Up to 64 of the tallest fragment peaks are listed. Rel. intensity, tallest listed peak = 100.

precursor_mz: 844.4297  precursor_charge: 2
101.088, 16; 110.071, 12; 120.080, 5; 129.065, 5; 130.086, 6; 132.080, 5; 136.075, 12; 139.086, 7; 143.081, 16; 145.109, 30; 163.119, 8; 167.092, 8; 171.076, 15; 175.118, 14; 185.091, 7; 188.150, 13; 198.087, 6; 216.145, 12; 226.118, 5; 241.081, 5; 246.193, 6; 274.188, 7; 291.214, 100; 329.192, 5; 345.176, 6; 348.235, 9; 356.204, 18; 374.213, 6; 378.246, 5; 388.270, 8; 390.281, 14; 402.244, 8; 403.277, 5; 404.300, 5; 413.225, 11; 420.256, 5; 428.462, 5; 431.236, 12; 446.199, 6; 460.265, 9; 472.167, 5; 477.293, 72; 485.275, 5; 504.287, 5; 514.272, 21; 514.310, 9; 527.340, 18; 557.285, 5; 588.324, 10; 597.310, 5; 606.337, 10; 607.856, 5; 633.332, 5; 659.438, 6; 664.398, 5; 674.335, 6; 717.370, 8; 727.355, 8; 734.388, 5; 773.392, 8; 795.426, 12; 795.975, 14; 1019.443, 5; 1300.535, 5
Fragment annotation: 136.075 is Imm-Y | 145.109 is tag ion | 188.150 is a1 | 216.145 is b1 | 274.188 is y1-NH3 | 291.214 is y1 | 356.204 is b3-H2O | 374.213 is b3 | 413.225 is b4-H2O | 431.236 is b4 | 460.265 is y2-NH3 | 477.293 is y2 | 514.272 is b5-H2O | 588.324 is y3-H2O | 606.337 is y3 | 633.332 is b6 | 717.370 is y4-NH3 | 734.388 is y4 | 773.392 is b8-H2O
Proposed sequence: [+144.1021]-AASGTTGTYQEWK[+144.1021] (confidence 0.99)
Monoisotopic mass: 1686.8457 Da | Cleavages seen: 8 of 12 | Taxon: Homo sapiens | Observed mass: 1686.845 Da | Order taken from the database: A2-S3, G7-Y9

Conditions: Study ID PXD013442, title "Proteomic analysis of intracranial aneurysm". Sample species: Homo sapiens. Proteolysis: trypsin. Recorded with HCD fragmentation (instrument: LTQ Orbitrap).